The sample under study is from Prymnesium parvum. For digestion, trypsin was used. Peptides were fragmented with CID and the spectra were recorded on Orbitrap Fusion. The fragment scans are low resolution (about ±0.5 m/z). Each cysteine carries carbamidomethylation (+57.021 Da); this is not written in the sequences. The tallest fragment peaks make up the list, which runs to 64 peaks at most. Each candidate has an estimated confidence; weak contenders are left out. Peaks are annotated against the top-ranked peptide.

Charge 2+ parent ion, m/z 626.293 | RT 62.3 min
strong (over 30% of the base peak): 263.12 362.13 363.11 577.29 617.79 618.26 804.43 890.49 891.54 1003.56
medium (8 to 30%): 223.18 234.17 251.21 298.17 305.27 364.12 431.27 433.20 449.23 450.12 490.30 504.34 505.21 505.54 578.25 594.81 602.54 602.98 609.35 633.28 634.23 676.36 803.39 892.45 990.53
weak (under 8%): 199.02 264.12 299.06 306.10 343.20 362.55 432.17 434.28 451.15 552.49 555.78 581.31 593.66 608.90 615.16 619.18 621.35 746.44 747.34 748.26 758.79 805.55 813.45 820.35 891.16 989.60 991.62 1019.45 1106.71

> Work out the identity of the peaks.
m/z 234.17: y2 +SK
m/z 305.27: y3 +A
m/z 433.20: y4 +Q
m/z 504.34: y5 +A
m/z 633.28: y6 +E
m/z 746.44: y7 +L
m/z 803.39: y8 +G
m/z 890.49: y9 +S
m/z 989.60: y10 +V
m/z 263.12: b2 +M[Oxidation]D
m/z 362.13: b3 +V
m/z 449.23: b4 +S
m/z 748.26: b7 +GLE
m/z 431.27: b4-H2O
m/z 990.53: a10
m/z 617.79: prec-H2O 2+
m/z 618.26: prec-NH3 2+

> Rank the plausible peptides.
M[Oxidation]DVSGLEAQASK (prob. 99%)

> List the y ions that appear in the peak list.
y2, y3, y4, y5, y6, y7, y8, y9 and y10.

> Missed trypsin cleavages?
No missed sites.

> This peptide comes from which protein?
Chloroplast light harvesting protein (AB1Y20_021339, A0AB34JIF1), residues 25 to 36.